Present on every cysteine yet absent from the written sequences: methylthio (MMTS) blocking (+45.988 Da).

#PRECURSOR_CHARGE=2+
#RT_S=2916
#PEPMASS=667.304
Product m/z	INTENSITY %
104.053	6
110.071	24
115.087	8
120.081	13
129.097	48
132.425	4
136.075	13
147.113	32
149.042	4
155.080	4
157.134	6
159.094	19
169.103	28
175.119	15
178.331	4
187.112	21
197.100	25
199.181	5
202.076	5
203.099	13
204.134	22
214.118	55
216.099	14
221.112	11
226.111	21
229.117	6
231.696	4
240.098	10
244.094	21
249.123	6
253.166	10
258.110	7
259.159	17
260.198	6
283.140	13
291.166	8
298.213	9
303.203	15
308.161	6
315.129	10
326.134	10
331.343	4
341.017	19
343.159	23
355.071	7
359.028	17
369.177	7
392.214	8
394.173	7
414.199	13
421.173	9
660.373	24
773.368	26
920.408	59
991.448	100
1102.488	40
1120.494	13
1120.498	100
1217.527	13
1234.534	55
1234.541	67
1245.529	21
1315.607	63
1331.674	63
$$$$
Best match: VNEAFDLMTSGK plus a sodium ion in place of a proton (+21.982 Da), site not determined (90%)
Fragment annotation:
147.113,y1
204.134,y2
291.166,y3
392.214,y4
920.408,y8
991.448,y9
1120.494,y10
1234.541,y11
214.118,b2
343.159,b3
414.199,b4
1102.488,y10-H2O
326.134,b3-NH3
315.129,internal NEA
104.053,imm M
120.081,imm F

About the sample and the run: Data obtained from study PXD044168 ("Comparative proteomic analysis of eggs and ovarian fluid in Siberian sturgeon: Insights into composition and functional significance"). Organism(s): Acipenser baerii. Protein digestion was performed with trypsin. Instrument of acquisition: Orbitrap Exploris 480.